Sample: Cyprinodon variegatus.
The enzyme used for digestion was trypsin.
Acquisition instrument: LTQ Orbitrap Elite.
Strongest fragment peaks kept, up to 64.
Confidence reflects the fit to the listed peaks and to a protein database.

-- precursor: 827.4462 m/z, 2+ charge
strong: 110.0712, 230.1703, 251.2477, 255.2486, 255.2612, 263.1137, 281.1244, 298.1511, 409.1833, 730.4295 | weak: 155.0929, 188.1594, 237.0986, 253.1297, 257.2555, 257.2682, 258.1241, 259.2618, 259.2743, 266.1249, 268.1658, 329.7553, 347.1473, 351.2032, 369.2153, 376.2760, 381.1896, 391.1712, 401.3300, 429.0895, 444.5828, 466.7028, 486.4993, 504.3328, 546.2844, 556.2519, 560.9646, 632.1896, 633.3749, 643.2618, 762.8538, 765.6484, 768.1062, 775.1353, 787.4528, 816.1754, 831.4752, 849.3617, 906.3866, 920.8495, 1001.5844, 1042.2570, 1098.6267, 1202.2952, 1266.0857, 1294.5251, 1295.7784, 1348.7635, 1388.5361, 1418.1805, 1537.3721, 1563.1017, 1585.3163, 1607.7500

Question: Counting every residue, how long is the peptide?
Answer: The peptide is 12 residues long.

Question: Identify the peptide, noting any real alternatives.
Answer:
1. (ac)-THQFPGLTPEQK(tmt) [99%]

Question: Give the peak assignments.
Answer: [(110.0712, "immonium H"), (230.1703, "tag ion"), (253.1297, "a2"), (263.1137, "b2-18"), (266.1249, "int. HQ"), (268.1658, "int. PGL"), (281.1244, "b2"), (369.2153, "int. PGLT"), (376.2760, "y1"), (381.1896, "a3"), (391.1712, "b3-18"), (409.1833, "b3"), (504.3328, "y2"), (556.2519, "b4"), (633.3749, "y3"), (730.4295, "y4"), (831.4752, "y5"), (1001.5844, "y7"), (1098.6267, "y8")]

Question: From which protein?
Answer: Fructose-bisphosphate aldolase (A0A3Q2EIU3), residues 2 to 13; it is shared, with other genes numbering 1.

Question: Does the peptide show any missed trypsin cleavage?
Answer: There are none.